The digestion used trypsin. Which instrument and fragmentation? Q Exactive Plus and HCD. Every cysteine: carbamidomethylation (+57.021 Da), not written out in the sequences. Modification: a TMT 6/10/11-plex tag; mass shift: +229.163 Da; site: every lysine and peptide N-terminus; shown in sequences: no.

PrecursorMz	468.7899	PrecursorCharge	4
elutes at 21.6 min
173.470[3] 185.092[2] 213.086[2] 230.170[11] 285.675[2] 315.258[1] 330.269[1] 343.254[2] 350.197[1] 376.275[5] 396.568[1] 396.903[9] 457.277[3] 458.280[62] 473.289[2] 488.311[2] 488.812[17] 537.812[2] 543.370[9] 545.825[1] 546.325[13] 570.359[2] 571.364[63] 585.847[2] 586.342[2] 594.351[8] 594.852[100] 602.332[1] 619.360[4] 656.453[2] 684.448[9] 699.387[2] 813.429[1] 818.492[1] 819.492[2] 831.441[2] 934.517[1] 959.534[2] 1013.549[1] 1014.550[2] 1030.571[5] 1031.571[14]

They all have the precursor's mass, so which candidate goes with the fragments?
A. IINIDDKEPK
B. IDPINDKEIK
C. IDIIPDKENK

Chosen: C (IDIIPDKENK).

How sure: confident, 99%
Fragment ions:
594.852  y_6(2+)
571.364  b_3
458.280  b_2
488.812  y_4(2+)
546.325  y_5(2+)
230.170  cleaved tag
396.903  y_6(3+)
684.448  b_4
543.370  a_3
376.275  y_1
619.360  y_3
586.342  y_6-17(2+)
585.847  y_6-18(2+)
699.387  int(PDKE)
213.086  int(PD)
656.453  a_4
343.254  b_1
185.092  int(PD-28)
537.812  y_5-17(2+)
473.289  y_2-17
315.258  a_1
813.429  int(PDKEN)
602.332  y_3-17